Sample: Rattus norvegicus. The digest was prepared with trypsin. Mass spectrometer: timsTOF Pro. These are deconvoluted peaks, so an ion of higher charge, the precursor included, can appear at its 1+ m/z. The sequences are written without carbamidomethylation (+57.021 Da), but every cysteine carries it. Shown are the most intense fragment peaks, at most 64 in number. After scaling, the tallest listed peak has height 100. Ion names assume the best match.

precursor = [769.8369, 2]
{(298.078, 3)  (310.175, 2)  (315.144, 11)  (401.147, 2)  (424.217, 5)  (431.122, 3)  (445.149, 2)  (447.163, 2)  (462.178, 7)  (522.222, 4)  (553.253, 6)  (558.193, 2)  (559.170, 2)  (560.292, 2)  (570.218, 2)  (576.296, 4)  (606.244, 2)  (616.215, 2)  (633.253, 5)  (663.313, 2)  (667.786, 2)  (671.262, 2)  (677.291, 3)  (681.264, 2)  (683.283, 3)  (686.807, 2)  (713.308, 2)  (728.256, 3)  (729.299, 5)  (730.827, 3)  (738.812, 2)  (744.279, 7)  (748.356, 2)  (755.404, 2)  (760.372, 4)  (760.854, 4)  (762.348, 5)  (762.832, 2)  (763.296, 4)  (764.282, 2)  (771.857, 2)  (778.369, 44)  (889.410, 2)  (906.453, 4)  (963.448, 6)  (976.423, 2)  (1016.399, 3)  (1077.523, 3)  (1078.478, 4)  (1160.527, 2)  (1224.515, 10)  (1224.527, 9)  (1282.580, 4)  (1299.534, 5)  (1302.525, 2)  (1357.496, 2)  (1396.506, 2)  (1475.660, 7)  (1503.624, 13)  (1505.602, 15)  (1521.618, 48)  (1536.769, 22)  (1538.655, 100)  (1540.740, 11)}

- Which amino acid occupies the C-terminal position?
  Lysine, written K.

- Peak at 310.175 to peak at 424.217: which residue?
  Difference 114.042, in line with asparagine (N) (residue mass 114.043).

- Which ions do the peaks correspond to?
    310.175 y2
  315.144 b2
  424.217 y3
  445.149 b3-NH3
  447.163 int QM[Oxidation]NG
  462.178 b3
  616.215 b5-NH3
  663.313 y5-H2O
  667.786 y11-H2O++
  744.279 b6-NH3
  778.369 y6
  963.448 y8
  1160.527 y10-CH4SO
  1224.527 y10
  1538.655 prec

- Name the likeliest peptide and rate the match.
    WQM[Oxidation]NGQPQENYK - 0.99

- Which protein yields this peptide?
  Ig gamma-1 chain C region (P20759), residues 260 to 271 (other genes whose proteins hold it: 1).